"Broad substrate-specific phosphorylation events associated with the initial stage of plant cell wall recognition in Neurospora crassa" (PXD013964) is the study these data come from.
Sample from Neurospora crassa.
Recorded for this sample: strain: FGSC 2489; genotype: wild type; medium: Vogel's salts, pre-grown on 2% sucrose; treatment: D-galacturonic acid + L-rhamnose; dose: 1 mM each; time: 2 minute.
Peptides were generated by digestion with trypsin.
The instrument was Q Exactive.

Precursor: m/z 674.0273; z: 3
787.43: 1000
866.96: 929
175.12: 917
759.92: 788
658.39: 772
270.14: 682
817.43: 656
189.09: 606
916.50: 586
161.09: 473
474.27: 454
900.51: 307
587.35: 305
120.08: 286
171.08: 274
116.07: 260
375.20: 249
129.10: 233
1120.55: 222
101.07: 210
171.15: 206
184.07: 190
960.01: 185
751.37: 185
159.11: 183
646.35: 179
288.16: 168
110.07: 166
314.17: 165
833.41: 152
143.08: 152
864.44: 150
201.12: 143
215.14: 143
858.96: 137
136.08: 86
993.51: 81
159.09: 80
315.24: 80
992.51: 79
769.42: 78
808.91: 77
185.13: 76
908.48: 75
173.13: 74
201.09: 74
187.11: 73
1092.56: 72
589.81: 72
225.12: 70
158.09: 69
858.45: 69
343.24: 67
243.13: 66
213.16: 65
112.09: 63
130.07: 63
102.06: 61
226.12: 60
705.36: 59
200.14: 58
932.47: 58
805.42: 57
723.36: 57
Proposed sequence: unassigned